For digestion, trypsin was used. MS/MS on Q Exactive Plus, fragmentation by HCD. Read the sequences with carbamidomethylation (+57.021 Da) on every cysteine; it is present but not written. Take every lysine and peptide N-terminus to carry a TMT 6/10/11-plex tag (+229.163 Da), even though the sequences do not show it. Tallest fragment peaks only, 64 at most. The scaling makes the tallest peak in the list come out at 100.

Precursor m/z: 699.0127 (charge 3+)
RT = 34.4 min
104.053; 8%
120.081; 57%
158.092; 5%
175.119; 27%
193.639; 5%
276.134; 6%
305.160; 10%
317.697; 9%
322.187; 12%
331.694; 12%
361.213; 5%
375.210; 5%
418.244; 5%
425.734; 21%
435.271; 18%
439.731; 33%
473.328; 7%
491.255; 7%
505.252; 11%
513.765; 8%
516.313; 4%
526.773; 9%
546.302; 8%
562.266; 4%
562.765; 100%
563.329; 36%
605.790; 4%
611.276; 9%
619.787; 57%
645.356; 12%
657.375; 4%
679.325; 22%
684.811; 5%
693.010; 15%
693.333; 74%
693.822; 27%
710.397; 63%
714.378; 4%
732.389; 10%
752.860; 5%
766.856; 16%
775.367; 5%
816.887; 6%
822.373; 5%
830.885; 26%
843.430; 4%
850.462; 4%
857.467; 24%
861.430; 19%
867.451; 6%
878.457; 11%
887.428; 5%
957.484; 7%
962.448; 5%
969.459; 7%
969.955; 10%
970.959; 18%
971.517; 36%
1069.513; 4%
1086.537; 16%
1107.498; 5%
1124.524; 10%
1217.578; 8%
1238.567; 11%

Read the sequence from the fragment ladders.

The precursor ion at m/z 699.0127 carries charge 3+, so its neutral mass is 2094.016 Da.

Beginning at water plus a proton (19.018), read the y ions from the C-terminus:
y1 175.119: +156.101 = R
y2 322.187: +147.068 = F
y3 435.271: +113.084 = L/I
y4 563.329: +128.058 = Q
y5 710.397: +147.068 = F
y6 857.467: +147.070 = F
y7 971.517: +114.050 = N
y8 1086.537: +115.020 = D
y9 1217.578: +131.041 = M
How far from the last y ion to MH+? 877.45 = a gap of unknown composition

b ions read from the N-terminal end; the starting point is a proton (1.007):
b 878.457: +877.450 = a gap of unknown composition
b 1124.524: +246.067 = possibly D + M
b 1238.567: +114.043 = N

Result: [gap 877.450]MDNFFQLFR, incomplete where a mass is shown. I and L are not distinguished.

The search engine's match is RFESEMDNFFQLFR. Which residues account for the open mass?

The gap of 877.450 is (tmt)-RFESE, calculated 877.450.
Whole peptide: calculated 2094.020 Da, measured 2094.016.

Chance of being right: 99%
Peak identities: 562.77 -> b7^2, 710.40 -> y5, 120.08 -> F immonium, 619.79 -> b8^2, 971.52 -> y7, 563.33 -> y4, 439.73 -> b5^2, 175.12 -> y1, 830.89 -> b11^2, 857.47 -> y6, 861.43 -> b5-17, 435.27 -> y3, 766.86 -> b10^2, 1086.54 -> y8, 693.01 -> prec-18^3, 331.69 -> b3^2, 645.36 -> b3-17, 322.19 -> y2, 878.46 -> b5, 1238.57 -> b8, 505.25 -> b6^2, 305.16 -> y2-17, 1124.52 -> b7, 732.39 -> b4-17, 611.28 -> b8-17^2, 104.05 -> M immonium, 1217.58 -> y9, 546.30 -> y4-17, 276.13 -> internal FQ, 158.09 -> y1-17, 822.37 -> b11-17^2, 193.64 -> b1^2, 375.21 -> b4^2, 684.81 -> b9-17^2, 1107.50 -> b7-17, 887.43 -> b12^2, 418.24 -> y3-17, 850.46 -> a5, 516.31 -> b2-17, 1069.51 -> y8-17